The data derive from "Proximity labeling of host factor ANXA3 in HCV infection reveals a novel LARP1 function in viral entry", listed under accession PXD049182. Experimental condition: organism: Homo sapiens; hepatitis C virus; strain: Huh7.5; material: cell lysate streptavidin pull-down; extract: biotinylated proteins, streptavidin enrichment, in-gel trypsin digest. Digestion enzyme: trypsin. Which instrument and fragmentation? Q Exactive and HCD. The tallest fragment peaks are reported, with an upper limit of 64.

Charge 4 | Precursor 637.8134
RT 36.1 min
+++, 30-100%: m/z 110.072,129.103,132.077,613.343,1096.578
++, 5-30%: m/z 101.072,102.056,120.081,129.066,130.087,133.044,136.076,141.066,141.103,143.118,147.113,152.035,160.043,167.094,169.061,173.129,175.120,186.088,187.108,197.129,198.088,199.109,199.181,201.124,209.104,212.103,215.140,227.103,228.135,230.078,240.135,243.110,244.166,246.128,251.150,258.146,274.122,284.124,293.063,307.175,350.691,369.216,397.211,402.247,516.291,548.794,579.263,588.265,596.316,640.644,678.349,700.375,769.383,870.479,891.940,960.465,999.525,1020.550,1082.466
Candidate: [Carbamidomethyl]-GQC[Carbamidomethyl]IIHAENDEKPEGLSPNLNR (unlikely); else GQC[Carbamidomethyl]IIH[Carbamidomethyl]AENDEKPEGLSPNLNR (unlikely)
Precursor neutral mass: 2547.224 Da
Labelled peaks, taking the likeliest candidate:
| m/z | ion |
|---|---|
| 101.072 | imm(Q) |
| 102.056 | imm(E) |
| 110.072 | imm(H) |
| 133.044 | imm(C(cam)) |
| 175.120 | y1 |
| 240.135 | internal GLS-H2O |
| 243.110 | b2 |
| 258.146 | internal GLS |
| 284.124 | internal PEG |
| 307.175 | y5 2+ |
| 350.691 | y6 2+ |
| 397.211 | internal PEGL |
| 402.247 | y3 |
| 516.291 | y4 |
| 548.794 | y10 2+ |
| 579.263 | b15 3+ |
| 596.316 | y5-NH3 |
| 613.343 | y5 |
| 640.644 | y17 3+ |
| 700.375 | y6 |
| 769.383 | y20 3+ |
| 870.479 | y8 |
| 891.940 | y16 2+ |
| 960.465 | y17 2+ |
| 999.525 | y9 |
| 1096.578 | y10 |